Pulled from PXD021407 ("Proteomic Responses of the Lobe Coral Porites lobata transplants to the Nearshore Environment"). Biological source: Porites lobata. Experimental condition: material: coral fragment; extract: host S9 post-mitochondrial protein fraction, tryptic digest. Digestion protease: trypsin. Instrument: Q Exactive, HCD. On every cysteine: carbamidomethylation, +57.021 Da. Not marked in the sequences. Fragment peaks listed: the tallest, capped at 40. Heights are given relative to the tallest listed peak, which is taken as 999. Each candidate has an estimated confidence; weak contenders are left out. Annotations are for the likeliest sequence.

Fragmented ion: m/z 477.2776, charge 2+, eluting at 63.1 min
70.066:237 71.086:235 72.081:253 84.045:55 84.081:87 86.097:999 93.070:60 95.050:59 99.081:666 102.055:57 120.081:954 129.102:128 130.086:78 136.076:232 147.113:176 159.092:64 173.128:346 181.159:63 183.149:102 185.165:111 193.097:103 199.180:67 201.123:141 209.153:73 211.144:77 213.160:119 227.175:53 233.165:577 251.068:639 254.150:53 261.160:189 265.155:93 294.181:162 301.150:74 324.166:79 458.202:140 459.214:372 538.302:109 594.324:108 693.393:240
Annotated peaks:
- y1 +K, 147.113
- y2 +F, 294.181
- y4++ +NV, 254.150
- y5 +S, 594.324
- y6 +V, 693.393
- b2 +FL, 261.160
- y1-H2O, 129.102
- y1-NH3, 130.086
- a2, 233.165
- int. LV-CO, 185.165
- int. LV, 213.160
- int. VSN, 301.150
- imm V, 72.081
- imm K-NH3, 84.081
- imm L/I, 86.097
- imm F, 120.081
Putative peptide: FLVSNVFK
Reliability: almost certain
Molecular formula: C47H72N10O11
Theoretical neutral mass: 952.5382 Da
Error: +2.6 ppm
Explained intensity: 51%
Backbone bonds with an ion: 5 of 7
Species: Porites lobata
Order not fixed by the main ion series: F1-L2, N5-V6